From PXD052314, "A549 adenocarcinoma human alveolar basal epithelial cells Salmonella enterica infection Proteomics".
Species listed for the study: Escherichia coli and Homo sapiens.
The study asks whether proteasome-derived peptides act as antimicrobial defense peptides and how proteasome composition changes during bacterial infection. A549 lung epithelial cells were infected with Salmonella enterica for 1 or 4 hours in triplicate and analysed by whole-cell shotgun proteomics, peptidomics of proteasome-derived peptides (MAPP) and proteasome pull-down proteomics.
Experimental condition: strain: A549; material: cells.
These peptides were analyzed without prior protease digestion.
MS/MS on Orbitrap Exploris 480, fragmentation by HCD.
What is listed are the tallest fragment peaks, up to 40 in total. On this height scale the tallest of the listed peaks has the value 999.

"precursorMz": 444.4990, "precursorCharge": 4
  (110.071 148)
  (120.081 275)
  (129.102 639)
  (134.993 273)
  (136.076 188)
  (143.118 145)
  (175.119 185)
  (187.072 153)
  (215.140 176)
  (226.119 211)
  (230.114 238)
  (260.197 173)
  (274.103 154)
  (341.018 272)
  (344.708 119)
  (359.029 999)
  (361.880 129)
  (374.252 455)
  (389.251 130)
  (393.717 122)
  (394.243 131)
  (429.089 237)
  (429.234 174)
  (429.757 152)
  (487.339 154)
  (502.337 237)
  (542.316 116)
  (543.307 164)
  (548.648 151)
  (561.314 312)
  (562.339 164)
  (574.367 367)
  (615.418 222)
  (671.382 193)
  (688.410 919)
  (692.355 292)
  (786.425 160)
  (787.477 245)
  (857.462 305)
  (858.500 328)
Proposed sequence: MGFRLSPQAVNSIAKR - confident
Chemical formula: C77H131N25O21S; Error: -0.2 ppm; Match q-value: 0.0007; Protein: Sorcin (SRI, P30626); Location: 132-147; Species: Homo sapiens; Order not fixed by the main ion series: G2-S6, P7-Q8, A14-K15
Fragment ions: imm F = 120.081, y1 = 175.119, int PQ = 226.119, y6++ = 344.708, y10+++ = 361.880, y3 = 374.252, y7++ = 394.243, y8++ = 429.757, y4 = 487.339, y10++ = 542.316, y15+++ = 548.648, y5 = 574.367, y6-NH3 = 671.382, y6 = 688.410, b6 = 692.355, y7 = 787.477